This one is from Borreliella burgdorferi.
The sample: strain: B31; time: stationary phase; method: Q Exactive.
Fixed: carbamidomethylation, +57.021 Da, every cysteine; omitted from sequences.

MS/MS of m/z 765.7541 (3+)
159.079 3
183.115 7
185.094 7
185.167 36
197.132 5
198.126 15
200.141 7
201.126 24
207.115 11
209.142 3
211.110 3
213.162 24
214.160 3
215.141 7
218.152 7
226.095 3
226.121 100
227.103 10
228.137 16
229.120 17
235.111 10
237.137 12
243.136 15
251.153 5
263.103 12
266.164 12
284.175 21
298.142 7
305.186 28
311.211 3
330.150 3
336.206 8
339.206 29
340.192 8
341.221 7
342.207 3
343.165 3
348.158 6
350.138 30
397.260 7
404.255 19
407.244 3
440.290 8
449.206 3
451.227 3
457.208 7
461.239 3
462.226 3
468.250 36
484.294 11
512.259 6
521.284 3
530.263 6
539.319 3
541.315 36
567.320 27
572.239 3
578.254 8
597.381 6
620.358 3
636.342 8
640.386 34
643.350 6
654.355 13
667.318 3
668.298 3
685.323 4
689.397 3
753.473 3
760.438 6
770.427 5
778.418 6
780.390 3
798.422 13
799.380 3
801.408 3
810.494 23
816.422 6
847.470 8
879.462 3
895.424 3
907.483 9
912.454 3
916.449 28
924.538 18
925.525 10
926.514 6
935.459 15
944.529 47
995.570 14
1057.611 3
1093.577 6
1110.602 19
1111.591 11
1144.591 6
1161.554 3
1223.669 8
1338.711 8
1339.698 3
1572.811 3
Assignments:
284.175,y2 +HK
397.260,y3 +L
484.294,y4 +S
597.381,y5 +L
760.438,y6 +Y
847.470,y7 +S
944.529,y8 +P
1057.611,y9 +I
213.162,b2 +VI
440.290,b4 +IN
266.164,y2-H2O
926.514,y8-H2O
879.462,b8-H2O
185.167,a2
Likeliest peptide: VIINIDNN(+0.98)LDLIPSYLSLHK, 40%; or VIINIDN(+0.98)NLDLIPSYLSLHK, 30%; or VIINIDNNLDLIPSYLSLHK at M+1, 25%